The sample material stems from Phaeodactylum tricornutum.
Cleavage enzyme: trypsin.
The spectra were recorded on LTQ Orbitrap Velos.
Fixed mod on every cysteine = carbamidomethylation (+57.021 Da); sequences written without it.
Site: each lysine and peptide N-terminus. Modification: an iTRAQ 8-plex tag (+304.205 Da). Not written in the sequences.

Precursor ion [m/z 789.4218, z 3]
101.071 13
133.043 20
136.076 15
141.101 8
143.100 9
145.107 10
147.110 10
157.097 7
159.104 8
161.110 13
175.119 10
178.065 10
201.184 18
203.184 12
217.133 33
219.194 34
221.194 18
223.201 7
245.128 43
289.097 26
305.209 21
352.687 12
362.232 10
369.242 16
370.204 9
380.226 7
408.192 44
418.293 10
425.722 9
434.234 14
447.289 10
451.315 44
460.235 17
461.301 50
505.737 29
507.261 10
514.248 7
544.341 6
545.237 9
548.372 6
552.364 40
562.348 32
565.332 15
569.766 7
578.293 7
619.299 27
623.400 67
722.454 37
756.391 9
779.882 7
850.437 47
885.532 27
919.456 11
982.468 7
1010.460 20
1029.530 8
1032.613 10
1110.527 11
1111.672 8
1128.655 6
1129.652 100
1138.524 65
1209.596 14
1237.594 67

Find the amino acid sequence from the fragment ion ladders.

At charge 3+, a precursor m/z of 789.4218 gives a neutral mass of 2365.244 Da.

The y-ion series, read from the C-terminus, with a start of 19.018 (water plus a proton):
y1 451.315: +432.297 = K(+304.21)
y2 552.364: +101.049 = T
y3 623.400: +71.036 = A
y5 885.532: +262.132 = a gap consistent with V + Y
y7 1129.652: +244.120 = a gap consistent with F + P, or L/I + M
End of the y ladder to MH+: 1236.60 = a gap (residues unknown)

b ions, from the N-terminus, starting at a proton (1.007):
b1 362.232: +361.225 = G with the terminal +304.21
b2 461.301: +99.069 = V
b3 562.348: +101.047 = T
b5 850.437: +288.089 = a gap consistent with C(+57.02) + Q
b6 1010.460: +160.023 = C(+57.02)
b7 1138.524: +128.064 = Q
b8 1237.594: +99.070 = V

Sequence with mass gaps: GVT<gap 288.089>CQV<gap 244.120><gap 262.132>ATK.

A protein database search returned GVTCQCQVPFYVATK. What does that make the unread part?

288.089 Da is C(cam)Q, whose residues add up to 288.089.
244.120 Da is PF, whose residues add up to 244.121.
262.132 Da is YV, whose residues add up to 262.132.
Peptide mass: 2365.238 Da (calculated).

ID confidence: 0.99
Labelled peaks: imm(Q) (101.071); imm(C(cam)) (133.043); imm(Y) (136.076); internal PF-28 (217.133); internal PF (245.128); internal CQ (289.097); cleaved tag (305.209); b1 (362.232); internal PFY (408.192); y1 (451.315); b2 (461.301); internal VPFY (507.261); b3-18 (544.341); y2 (552.364); b3 (562.348); y7(2+) (565.332); internal PFYVA (578.293); y3 (623.400); b5 (850.437); y5 (885.532); a6 (982.468); b6 (1010.460); a7 (1110.527); y7 (1129.652); b7 (1138.524); a8 (1209.596); b8 (1237.594)